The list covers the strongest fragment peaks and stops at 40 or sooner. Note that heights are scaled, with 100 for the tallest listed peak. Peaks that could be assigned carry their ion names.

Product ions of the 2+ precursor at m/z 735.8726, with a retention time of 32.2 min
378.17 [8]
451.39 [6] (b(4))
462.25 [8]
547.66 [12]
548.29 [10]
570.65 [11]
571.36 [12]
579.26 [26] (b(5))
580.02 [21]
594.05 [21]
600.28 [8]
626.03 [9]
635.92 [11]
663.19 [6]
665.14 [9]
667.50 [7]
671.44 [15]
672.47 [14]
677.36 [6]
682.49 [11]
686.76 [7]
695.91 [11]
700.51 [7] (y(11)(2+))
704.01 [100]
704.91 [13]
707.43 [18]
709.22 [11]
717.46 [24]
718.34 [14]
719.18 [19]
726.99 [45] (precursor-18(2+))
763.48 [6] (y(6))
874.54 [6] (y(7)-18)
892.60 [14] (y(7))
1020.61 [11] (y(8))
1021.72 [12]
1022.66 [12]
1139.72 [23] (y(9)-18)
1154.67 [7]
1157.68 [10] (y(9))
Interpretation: ALEHQELM[+15.9949]NTIR (90%)
Modifications: oxidation on M8
Formula: C61H103N19O21S
Precursor mass error: +0.7 ppm
Intensity explained: 26%
Backbone bonds with an ion: 5 of 11
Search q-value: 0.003
Organism: Bacillus subtilis
Order taken from the database: L2-E3, L7-R12

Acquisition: Source organism: Bacillus subtilis subsp. subtilis str. 168. Experimental condition: strain: 168; material: affinity pull-down eluate; extract: SDS-PAGE gel band, in-gel trypsin digest. The protease here was trypsin. MS/MS fragmentation: CID. Fragment tolerance: 0.5 m/z.